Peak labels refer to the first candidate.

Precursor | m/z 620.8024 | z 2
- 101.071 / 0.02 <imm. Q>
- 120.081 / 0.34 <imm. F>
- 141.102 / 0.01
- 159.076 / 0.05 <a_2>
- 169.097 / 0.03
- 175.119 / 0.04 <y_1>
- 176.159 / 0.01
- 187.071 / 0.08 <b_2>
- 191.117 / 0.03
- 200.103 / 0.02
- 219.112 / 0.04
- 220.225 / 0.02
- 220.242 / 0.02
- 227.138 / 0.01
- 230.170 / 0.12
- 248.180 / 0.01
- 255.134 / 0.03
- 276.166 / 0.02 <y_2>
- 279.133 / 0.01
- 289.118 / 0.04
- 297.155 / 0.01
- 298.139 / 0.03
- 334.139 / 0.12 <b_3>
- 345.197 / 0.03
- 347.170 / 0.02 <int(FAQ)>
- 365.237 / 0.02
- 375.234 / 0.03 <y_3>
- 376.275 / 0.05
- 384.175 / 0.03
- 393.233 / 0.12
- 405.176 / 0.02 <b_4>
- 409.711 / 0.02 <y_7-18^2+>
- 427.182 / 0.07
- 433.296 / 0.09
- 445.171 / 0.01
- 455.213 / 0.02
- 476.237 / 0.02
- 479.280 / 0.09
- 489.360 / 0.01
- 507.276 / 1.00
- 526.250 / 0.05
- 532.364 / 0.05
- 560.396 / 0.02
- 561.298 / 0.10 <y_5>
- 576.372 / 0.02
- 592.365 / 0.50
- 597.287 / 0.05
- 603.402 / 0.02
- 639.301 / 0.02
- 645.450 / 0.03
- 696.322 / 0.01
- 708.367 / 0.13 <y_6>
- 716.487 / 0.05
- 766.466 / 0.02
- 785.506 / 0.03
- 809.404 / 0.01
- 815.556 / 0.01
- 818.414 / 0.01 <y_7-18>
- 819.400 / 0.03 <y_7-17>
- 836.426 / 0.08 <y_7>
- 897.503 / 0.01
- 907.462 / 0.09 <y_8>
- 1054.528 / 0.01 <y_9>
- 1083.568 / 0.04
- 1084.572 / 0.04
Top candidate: DAFAQFGEVTR
Confidence: 0.99
Other contenders: nothing close
Formula: C55H81N15O18 | Share of listed intensity explained: 29% | Cleavages seen: 8 of 10 | From protein: RNA-binding protein (DQK91_14255, A0A6P1ZE90) | Position in protein: 21-31 | Organism: Oceanidesulfovibrio marinus

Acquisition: The sample was obtained from Oceanidesulfovibrio marinus. Peptides were produced with trypsin as the protease. Instrument used: Q Exactive Plus. Fragmentation used: HCD.